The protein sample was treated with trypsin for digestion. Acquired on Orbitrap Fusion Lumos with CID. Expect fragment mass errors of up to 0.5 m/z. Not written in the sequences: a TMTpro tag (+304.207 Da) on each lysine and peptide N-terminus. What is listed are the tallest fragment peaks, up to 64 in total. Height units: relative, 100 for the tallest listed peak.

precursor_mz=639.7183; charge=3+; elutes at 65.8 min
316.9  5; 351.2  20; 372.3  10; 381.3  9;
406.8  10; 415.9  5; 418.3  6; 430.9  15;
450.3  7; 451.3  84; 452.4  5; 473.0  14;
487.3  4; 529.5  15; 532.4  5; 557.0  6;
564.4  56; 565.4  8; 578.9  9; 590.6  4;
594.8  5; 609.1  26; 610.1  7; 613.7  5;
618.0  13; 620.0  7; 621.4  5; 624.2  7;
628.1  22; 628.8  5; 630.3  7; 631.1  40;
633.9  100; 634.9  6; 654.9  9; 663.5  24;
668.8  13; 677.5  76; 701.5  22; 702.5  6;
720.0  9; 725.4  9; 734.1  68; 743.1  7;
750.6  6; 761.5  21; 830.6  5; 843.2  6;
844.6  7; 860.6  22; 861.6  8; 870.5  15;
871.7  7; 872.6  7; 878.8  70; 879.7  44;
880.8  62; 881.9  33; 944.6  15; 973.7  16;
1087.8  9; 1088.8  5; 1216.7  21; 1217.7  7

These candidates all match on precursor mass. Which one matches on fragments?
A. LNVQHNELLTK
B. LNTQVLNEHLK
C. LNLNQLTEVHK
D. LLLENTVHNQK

Answer: B

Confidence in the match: very high
Peak assignments:
451.3 → y1 +K
564.4 → y2 +L
701.5 → y3 +H
830.6 → y4 +E
415.9 → y4²⁺
944.6 → y5 +N
473.0 → y5²⁺
529.5 → y6²⁺ +L
578.9 → y7²⁺ +V
750.6 → y10²⁺ +NTQ
418.3 → b1 +L
532.4 → b2 +N
761.5 → b4 +TQ
381.3 → b4²⁺
860.6 → b5 +V
430.9 → b5²⁺
973.7 → b6 +L
487.3 → b6²⁺
1087.8 → b7 +N
1216.7 → b8 +E
609.1 → b8²⁺
677.5 → b9²⁺ +H
734.1 → b10²⁺ +L
633.9 → precursor-H2O³⁺
452.4 → y1 iso1
565.4 → y2 iso1
702.5 → y3 iso1
861.6 → b5 iso1
1088.8 → b7 iso1
1217.7 → b8 iso1